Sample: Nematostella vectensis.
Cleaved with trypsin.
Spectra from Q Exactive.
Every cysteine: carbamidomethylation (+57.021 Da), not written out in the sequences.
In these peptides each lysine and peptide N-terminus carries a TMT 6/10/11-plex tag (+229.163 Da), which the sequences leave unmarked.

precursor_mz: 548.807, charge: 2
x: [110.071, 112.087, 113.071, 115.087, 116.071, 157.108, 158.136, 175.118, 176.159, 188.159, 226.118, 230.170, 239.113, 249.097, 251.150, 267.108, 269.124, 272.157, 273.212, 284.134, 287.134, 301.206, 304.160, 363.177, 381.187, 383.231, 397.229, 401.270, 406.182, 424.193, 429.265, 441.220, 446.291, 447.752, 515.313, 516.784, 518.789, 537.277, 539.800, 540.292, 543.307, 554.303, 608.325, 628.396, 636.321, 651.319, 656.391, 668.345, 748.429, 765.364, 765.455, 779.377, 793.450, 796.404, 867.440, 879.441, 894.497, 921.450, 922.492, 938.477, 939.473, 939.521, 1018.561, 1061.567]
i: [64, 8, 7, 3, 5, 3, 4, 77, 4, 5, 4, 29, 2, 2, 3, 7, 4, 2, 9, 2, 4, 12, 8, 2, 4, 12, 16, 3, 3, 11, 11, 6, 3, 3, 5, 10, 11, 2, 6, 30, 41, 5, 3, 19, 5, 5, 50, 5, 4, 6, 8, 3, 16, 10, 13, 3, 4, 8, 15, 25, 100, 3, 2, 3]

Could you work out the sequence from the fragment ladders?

The precursor at m/z 548.807 with charge 2+ has a neutral mass of 1095.599 Da.

y ladder as read from the C-terminus, with water plus a proton (19.018) as the base:
y1 175.118: +156.100 = R
y2 304.160: +129.042 = E
y3 441.220: +137.060 = H
y4 554.303: +113.083 = L/I
y5 668.345: +114.042 = N
y6 796.404: +128.059 = Q
MH+ exceeds the last y ion by 300.20, corresponding to A with the terminal +229.16

b fragments, read from the N-terminus, starting with one proton (1.007):
b1 301.206: +300.199 = A with the terminal +229.16
b2 429.265: +128.059 = Q
b3 543.307: +114.042 = N
b4 656.391: +113.084 = L/I
b5 793.450: +137.059 = H
b6 922.492: +129.042 = E
The gap from the last b ion to the whole peptide (MH+, less water) is 156.10, which corresponds to R

AQNLHER matches; calculated mass 1095.599 Da. The steps do not tell L from I, so the letters chosen there are not shown by the ladders.

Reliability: very high, 99%
Identified fragments: Imm-H (110.071), Imm-R-17 (112.087), y1-18 (157.108), y1 (175.118), cleaved tag (230.170), int. HE-28 (239.113), int. HE-18 (249.097), int. LH (251.150), int. HE (267.108), a1 (273.212), y2-17 (287.134), b1 (301.206), y2 (304.160), b5^2 (397.229), a2 (401.270), y3-17 (424.193), b2 (429.265), y3 (441.220), a3 (515.313), y4-17 (537.277), precursor-18^2 (539.800), precursor-17^2 (540.292), b3 (543.307), y4 (554.303), a4 (628.396), y5-17 (651.319), b4 (656.391), y5 (668.345), a5 (765.455), y6-17 (779.377), b5 (793.450), y6 (796.404), a6 (894.497), b6 (922.492)